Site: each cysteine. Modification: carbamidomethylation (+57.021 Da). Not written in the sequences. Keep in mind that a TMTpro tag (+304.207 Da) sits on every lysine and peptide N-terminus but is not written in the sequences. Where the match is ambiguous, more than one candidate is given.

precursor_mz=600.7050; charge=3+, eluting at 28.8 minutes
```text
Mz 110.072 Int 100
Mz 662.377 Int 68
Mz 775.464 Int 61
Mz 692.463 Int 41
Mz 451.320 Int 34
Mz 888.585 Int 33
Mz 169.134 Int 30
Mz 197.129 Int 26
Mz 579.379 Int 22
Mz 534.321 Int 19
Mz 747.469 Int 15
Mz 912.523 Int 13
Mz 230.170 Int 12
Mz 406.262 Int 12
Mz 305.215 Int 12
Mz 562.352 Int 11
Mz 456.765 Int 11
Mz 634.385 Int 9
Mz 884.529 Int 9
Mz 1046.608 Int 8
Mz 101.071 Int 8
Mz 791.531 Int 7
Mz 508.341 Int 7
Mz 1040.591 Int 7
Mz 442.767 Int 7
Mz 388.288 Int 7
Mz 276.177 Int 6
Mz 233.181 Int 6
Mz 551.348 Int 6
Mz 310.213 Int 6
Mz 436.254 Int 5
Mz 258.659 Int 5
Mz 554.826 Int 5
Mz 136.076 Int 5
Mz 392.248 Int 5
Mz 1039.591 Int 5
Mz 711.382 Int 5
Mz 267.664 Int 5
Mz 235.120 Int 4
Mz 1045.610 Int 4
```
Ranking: {"TQQLHPVLQK": "firm, 99%"}
PTMs: only the fixed ones; Formula: C69[13C]14H140N18[15N]4O21; Precursor mass error: +1.0 ppm; Bonds covered: 9 of 9; Protein's organism: Homo sapiens; Residues whose order the peaks leave open: none
Assigned peaks: 110.072 -> H immonium | 662.377 -> b3 | 775.464 -> b4 | 692.463 -> y3 | 451.320 -> y1 | 888.585 -> y5 | 169.134 -> PV-28 internal | 197.129 -> PV internal | 579.379 -> y2 | 534.321 -> b2 | 747.469 -> a4 | 912.523 -> b5 | 406.262 -> b1 | 305.215 -> tag ion | 562.352 -> y2-17 | 456.765 -> b5(2+) | 634.385 -> a3 | 884.529 -> a5 | 101.071 -> Q immonium | 791.531 -> y4 | 310.213 -> PVL internal | 554.826 -> b7(2+) | 235.120 -> HP internal

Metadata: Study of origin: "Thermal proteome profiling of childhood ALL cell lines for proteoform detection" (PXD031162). Material from Homo sapiens was analysed. Sample conditions: material: cells; health: childhood B cell precursor acute lymphoblastic leukemia; extract: soluble protein after heat treatment; fraction: 56. The digesting enzyme was trypsin. Fragment spectra were generated by HCD and measured on Q Exactive HF.